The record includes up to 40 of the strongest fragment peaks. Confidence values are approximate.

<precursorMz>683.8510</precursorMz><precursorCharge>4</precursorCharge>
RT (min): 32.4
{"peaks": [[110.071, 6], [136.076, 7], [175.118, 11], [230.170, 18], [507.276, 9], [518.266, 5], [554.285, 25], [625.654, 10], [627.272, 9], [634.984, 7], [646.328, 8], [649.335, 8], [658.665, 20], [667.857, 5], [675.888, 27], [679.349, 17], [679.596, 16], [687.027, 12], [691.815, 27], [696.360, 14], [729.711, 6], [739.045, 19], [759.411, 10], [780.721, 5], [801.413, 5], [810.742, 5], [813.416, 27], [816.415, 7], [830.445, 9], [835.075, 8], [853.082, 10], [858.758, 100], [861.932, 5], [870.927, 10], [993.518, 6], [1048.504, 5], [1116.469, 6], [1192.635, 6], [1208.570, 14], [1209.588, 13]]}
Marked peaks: 175.12 -> y1 +R, 518.27 -> y4 +SQQ, 646.33 -> y5 +Q, 759.41 -> y6 +L, 830.45 -> y7 +A, 993.52 -> y8 +Y, 675.89 -> y9(2+) +K[+229.1629], 813.42 -> y11(2+) +C[+57.0215]D, 870.93 -> y12(2+) +D, 780.72 -> y17(3+), 507.28 -> b2 +[+229.1629]-YN, 554.29 -> b7(2+), 691.82 -> b9(2+) +C[+57.0215]D, 634.98 -> b11(3+) +K[+229.1629]Y, 658.67 -> b12(3+) +A, 696.36 -> b13(3+) +L, 739.05 -> b14(3+) +Q, 810.74 -> b16(3+) +SQ, 1048.50 -> y15-NH3(2+), 861.93 -> b10-NH3(2+), 679.35 -> precursor-H2O(4+), 679.60 -> precursor-NH3(4+), 136.08 -> imm(Y), 230.17 -> tag ion
Match: [+229.1629]-YNISREDC[+57.0215]DK[+229.1629]YALQSQQR (0.99)
Molecular formula: C110[13C]8H188N32[15N]2O38S; Calculated monoisotopic mass: 2731.3754 Da; Error: -0.2 ppm; Cleavages seen: 12 of 17; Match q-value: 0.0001; Species: Felis catus; Order taken from the database: I3-E6, C8-D9, S15-Q16

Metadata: The sample comes from Felis catus. Experimental condition: material: kidney medulla. Enzymatic digestion was performed using trypsin. The mass spectrometer used for acquisition was Orbitrap Fusion Lumos.